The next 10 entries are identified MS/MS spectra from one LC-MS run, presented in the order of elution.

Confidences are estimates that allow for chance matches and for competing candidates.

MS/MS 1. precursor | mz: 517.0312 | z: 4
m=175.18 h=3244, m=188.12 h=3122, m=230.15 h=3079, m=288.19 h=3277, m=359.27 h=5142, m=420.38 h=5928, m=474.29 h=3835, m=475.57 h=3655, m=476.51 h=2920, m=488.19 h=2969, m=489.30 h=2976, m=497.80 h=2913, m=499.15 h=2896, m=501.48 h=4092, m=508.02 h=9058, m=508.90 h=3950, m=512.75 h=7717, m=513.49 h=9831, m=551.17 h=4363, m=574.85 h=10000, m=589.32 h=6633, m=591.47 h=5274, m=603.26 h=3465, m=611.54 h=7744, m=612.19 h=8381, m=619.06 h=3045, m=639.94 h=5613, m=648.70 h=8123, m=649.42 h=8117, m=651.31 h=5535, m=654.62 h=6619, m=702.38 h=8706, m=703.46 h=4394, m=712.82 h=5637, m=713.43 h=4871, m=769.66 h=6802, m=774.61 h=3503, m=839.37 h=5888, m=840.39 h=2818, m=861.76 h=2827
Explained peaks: y1 +R at 175.18, y2 +L at 288.19, y3 +A at 359.27, y4 +D at 474.29, y5 +D at 589.32, y6 +L at 702.38, y7 +H at 839.37, y10 2+ +TQL at 591.47, y12 2+ +KD at 712.82, y13 2+ +L at 769.66, y15 2+ +AI at 861.76, y17 3+ +TQ at 651.31, a2 at 188.12, p-H2O 4+ at 512.75, y6 iso1 at 703.46, y7 iso1 at 840.39
Interpretation: NTQAILKDTQLHLDDALR
Certainty: highly likely
Alternative assignments: n/a
Mods: none
Calculated mass: 2064.0964 Da
Measured neutral mass: 2064.096 Da

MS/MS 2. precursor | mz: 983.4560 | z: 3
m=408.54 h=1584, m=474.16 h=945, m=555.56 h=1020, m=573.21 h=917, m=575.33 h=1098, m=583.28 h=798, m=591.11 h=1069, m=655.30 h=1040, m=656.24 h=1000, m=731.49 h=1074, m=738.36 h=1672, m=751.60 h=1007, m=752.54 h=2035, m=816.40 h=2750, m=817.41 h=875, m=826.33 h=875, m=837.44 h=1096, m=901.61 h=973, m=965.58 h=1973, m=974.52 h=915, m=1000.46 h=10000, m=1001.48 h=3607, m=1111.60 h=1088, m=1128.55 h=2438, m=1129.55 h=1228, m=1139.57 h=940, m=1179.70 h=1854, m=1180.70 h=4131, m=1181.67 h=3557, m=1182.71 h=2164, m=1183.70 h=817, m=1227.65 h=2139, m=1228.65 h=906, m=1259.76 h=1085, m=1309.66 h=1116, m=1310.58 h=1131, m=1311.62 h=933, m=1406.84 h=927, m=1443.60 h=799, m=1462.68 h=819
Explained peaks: y5 at 575.33, y8 +PGS at 816.40, y10 +PS at 1000.46, y11 +Q at 1128.55, y12 +V at 1227.65, b4 at 474.16, b5 +V at 573.21, y11-NH3 at 1111.60, y13-NH3 at 1309.66, y23-H2O 2+ at 1179.70, b14-H2O 2+ at 752.54, y8 iso1 at 817.41, y10 iso1 at 1001.48, y11 iso1 at 1129.55, y12 iso1 at 1228.65, y13-NH3 iso1 at 1310.58
Interpretation: TNEEVSLSGIDSEC[Carbamidomethyl]TVVQPSPGSQSNAR
Certainty: highly likely
Alternative assignments: n/a
Mods: carbamidomethylation on C14
Calculated mass: 2947.3465 Da
Measured neutral mass: 2947.346 Da

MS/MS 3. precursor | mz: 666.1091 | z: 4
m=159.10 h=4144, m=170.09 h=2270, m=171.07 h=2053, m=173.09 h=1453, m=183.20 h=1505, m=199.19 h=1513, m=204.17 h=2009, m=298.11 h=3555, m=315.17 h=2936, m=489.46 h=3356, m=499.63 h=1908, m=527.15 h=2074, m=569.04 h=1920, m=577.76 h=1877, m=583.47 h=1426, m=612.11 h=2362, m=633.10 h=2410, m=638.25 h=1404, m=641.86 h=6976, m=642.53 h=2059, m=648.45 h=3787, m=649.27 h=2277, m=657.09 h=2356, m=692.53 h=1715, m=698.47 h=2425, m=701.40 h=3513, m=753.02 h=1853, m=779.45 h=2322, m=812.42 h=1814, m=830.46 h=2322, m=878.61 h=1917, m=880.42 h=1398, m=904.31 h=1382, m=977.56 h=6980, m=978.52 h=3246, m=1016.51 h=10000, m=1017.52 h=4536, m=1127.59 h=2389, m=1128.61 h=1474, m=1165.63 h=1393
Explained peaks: y6 at 692.53, y7 +S at 779.45, y8 +T at 880.42, y9 +P at 977.56, y9 2+ at 489.46, y11 +ST at 1165.63, y11 2+ at 583.47, b11 2+ at 577.76, b12 2+ +Q at 641.86, b13 2+ +I at 698.47, b12-H2O 2+ at 633.10, y9 iso1 at 978.52
Interpretation: AGKDIRPSDITQITSTPTSSMLTIK
Certainty: highly likely
Alternative assignments: n/a
Mods: none
Calculated mass: 2660.4055 Da
Measured neutral mass: 2660.407 Da

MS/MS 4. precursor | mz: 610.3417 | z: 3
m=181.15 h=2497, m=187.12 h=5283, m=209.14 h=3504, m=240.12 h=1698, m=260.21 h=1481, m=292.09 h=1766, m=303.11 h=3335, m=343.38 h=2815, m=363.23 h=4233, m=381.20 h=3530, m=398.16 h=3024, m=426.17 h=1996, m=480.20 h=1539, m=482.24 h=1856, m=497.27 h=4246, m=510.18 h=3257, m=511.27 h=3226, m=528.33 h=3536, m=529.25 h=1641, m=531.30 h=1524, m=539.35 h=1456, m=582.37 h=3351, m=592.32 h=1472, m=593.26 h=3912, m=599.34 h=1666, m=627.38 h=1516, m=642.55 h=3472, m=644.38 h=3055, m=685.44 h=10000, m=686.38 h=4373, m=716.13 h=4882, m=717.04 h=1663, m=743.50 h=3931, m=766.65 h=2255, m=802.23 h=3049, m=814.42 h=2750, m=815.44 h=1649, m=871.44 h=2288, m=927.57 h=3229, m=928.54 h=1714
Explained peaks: y2 +LK at 260.21, y3 2+ +L at 187.12, y6 +PSQ at 685.44, y6 2+ at 343.38, y7 +E at 814.42, y8 +L at 927.57, y9 2+ +K at 528.33, y10 2+ +E at 593.26, y11 2+ +V at 642.55, y12 2+ +F at 716.13, y13 2+ +T at 766.65, y14 2+ +A at 802.23, b2-H2O at 209.14, b4-H2O at 381.20, b6-H2O at 627.38, y6 iso1 at 686.38, y7 iso1 at 815.44, y8 iso1 at 928.54
Interpretation: EPATFVEKLEPSQLLK
Certainty: almost certain
Alternative assignments: n/a
Mods: none
Calculated mass: 1827.9982 Da
Measured neutral mass: 1828.003 Da

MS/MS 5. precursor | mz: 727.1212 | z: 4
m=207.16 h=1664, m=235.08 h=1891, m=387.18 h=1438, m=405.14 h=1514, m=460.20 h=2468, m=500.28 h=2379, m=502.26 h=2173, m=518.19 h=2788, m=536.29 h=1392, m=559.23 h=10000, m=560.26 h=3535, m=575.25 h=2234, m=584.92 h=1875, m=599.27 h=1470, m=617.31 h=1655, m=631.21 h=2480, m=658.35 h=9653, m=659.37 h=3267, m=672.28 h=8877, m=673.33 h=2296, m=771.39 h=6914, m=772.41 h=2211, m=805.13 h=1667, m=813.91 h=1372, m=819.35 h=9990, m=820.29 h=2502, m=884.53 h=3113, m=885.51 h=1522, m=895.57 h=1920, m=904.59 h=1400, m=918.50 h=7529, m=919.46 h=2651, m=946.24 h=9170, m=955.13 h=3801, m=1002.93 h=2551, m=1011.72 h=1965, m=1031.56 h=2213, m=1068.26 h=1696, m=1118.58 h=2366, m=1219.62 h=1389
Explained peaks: y4 at 502.26, y5 +G at 559.23, y6 +V at 658.35, y7 +I at 771.39, y8 +L at 884.53, b17 2+ at 904.59, b18 2+ +T at 955.13, b19 2+ +L at 1011.72, b2-H2O at 235.08, b16-H2O 2+ at 813.91, b17-H2O 2+ at 895.57, b19-NH3 2+ or b19-H2O 2+ at 1002.93, b20 2+ or y20-NH3 2+ at 1068.26, y5 iso1 at 560.26, y6 iso1 at 659.37, y7 iso1 at 772.41, y8 iso1 at 885.51
Interpretation: DHGESLDKASIESTSSYTLLIVGNVNR
Certainty: highly likely
Alternative assignments: n/a
Mods: none
Calculated mass: 2904.4465 Da
Measured neutral mass: 2904.456 Da

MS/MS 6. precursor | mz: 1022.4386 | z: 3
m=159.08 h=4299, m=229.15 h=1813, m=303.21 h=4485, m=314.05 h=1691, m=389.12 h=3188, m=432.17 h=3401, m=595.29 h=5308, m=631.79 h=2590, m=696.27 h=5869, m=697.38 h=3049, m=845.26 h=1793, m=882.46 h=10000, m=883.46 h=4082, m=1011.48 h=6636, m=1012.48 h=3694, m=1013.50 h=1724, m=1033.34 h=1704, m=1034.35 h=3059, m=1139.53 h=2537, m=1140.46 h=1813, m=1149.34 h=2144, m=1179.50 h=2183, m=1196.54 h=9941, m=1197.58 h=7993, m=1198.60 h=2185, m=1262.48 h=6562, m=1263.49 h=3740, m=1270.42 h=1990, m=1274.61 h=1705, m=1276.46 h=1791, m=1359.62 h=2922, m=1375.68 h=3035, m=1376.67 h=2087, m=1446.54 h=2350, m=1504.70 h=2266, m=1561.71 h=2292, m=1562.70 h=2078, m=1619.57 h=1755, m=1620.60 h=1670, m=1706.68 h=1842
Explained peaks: y2 +QR at 303.21, y3 +E at 432.17, y4 +Y at 595.29, y5 +T at 696.27, y6 +W at 882.46, y7 +E at 1011.48, y8 +Q at 1139.53, y9 +G at 1196.54, y10 +Y at 1359.62, y12 +DS at 1561.71, b2 +LD at 229.15, b8 at 1033.34, b10 +ND at 1262.48, b10 2+ at 631.79, b11 +L at 1375.68, b12 +E at 1504.70, b13 +D at 1619.57, b14 +S at 1706.68, y9-NH3 at 1179.50, y11 or b23 2+ at 1446.54, imm W at 159.08, y5 iso1 at 697.38, y6 iso1 at 883.46, y7 iso1 at 1012.48, y8 iso1 at 1140.46, y9 iso1 at 1197.58, b10 iso1 at 1263.49, b11 iso1 at 1376.67, y12 iso1 at 1562.70, b13 iso1 at 1620.60
Interpretation: LDWDDRTMNDLEDSYGQEWTYEQR
Certainty: almost certain
Alternative assignments: n/a
Mods: none
Calculated mass: 3064.2781 Da
Measured neutral mass: 3064.294 Da

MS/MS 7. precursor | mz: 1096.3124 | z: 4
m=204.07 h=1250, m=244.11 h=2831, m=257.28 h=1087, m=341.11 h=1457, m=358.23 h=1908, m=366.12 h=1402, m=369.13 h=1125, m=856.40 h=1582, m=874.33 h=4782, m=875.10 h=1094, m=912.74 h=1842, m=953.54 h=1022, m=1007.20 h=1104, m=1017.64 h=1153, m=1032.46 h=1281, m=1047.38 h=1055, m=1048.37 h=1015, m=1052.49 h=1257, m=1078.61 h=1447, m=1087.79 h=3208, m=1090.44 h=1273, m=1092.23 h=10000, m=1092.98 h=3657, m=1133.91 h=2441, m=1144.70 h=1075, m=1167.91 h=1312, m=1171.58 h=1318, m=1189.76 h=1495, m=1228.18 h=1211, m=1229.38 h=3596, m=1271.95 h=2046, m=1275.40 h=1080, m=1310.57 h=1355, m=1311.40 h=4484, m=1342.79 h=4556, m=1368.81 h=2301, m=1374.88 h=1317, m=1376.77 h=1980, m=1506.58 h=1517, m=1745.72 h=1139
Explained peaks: y2 +PK at 244.11, y21 2+ at 1133.91, y24 3+ +PEK at 874.33, y25 3+ +D at 912.74, y27 2+ +YI at 1506.58, y31 3+ at 1167.91, y33 3+ +PS at 1229.38, y34 3+ +K at 1271.95, b2 +QQ at 257.28, b19 2+ at 1087.79, b33 3+ at 1228.18, b15-NH3 at 1745.72, b19-H2O 2+ at 1078.61, b3-NH3 or y3-NH3 at 341.11, y3 or b3 at 358.23, p-H2O 4+ at 1092.23
Interpretation: QQTPDKPSPNMFYIDPEKGDIVTVVSPALLDRETLENPK
Certainty: highly likely
Alternative assignments: n/a
Mods: none
Calculated mass: 4381.2152 Da
Measured neutral mass: 4381.220 Da

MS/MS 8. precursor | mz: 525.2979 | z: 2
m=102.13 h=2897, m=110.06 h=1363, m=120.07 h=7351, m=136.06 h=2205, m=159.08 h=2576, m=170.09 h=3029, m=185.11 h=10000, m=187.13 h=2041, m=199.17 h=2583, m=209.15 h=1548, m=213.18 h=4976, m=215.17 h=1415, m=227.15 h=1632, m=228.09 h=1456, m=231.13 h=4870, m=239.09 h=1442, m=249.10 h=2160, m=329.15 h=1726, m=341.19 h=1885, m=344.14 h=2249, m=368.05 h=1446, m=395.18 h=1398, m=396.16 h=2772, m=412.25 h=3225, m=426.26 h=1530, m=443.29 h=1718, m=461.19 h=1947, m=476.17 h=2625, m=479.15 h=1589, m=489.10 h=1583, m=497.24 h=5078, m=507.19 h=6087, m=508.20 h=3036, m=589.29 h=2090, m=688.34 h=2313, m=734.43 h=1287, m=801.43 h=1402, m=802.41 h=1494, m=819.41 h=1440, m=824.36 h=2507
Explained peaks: y2 +ET at 249.10, y4 +NI at 476.17, y5 +L at 589.29, b2 +VI at 213.18, b4 +FT at 461.19, b6 +LN at 688.34, b7 +I at 801.43, y3-H2O at 344.14, y7-H2O at 819.41, b4-H2O at 443.29, a2 at 185.11
Interpretation: VIFTLNIET
Certainty: almost certain
Alternative assignments: n/a
Mods: none
Calculated mass: 1048.5805 Da
Measured neutral mass: 1048.581 Da

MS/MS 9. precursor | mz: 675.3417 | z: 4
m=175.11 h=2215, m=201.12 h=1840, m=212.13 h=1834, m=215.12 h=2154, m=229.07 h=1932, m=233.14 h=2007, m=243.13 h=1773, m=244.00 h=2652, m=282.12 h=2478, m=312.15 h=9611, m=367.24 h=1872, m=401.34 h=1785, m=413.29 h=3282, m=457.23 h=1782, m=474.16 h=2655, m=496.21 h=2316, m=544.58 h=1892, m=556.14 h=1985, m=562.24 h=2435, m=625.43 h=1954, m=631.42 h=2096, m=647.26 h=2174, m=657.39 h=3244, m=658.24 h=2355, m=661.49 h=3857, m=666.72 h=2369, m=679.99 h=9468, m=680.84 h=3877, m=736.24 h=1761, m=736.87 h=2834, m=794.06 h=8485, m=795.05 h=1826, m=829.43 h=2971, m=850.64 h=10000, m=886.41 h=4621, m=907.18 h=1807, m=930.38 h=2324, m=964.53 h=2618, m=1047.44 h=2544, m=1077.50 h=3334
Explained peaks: y1 +R at 175.11, y2 +H at 312.15, y4 +ED at 556.14, y7 +KMD at 930.38, y8 +F at 1077.50, y10 2+ +AL at 631.42, y11 2+ +P at 679.99, y12 2+ +L at 736.87, y13 2+ +D at 794.06, y14 2+ +I at 850.64, y15 2+ +I at 907.18, y16 2+ +D at 964.53, b2 +EL at 243.13, b4 +GL at 413.29, b8 at 886.41, b3-H2O at 282.12, b5-H2O at 496.21, a2 at 215.12
Interpretation: ELGLTEQDIIDLPALFKMDEDHR
Certainty: almost certain
Alternative assignments: n/a
Mods: none
Calculated mass: 2697.3320 Da
Measured neutral mass: 2697.338 Da

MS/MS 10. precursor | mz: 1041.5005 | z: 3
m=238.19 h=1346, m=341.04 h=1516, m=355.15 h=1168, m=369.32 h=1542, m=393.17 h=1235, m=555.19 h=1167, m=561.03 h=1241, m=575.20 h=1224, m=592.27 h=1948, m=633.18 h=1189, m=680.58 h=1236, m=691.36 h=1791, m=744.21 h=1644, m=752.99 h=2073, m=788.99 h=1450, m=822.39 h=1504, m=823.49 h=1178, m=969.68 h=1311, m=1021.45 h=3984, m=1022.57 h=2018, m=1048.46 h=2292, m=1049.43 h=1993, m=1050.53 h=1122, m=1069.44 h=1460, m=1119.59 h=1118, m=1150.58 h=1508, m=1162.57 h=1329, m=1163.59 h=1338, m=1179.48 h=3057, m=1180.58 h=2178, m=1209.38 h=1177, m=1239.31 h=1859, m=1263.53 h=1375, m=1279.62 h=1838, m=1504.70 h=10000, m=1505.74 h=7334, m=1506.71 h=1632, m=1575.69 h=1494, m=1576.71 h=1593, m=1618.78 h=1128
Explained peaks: y3 +AFR at 393.17, y5 +QA at 592.27, y6 +V at 691.36, y7 +M at 822.39, y9 +AQ at 1021.45, y10 +E at 1150.58, y13 +PEQ at 1504.70, y13 2+ at 752.99, y14 +A at 1575.69, b10 at 1048.46, b11 +M at 1179.48, b16 at 1618.78, y5-NH3 at 575.20, y9 iso1 at 1022.57, b11 iso1 at 1180.58, y13 iso1 at 1505.74, y14 iso1 at 1576.71
Interpretation: LPGFTETAAC[Carbamidomethyl]MPTGLAPEQEAQMVQAAFR
Certainty: highly likely
Alternative assignments: n/a
Mods: carbamidomethylation on C10
Calculated mass: 3121.4671 Da
Measured neutral mass: 3121.480 Da

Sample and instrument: Organism: Homo sapiens. Cleavage enzyme: trypsin. The instrument was Orbitrap Fusion Lumos, and the fragmentation method was HCD. Fragment masses are of low resolution, good to about 0.5 m/z.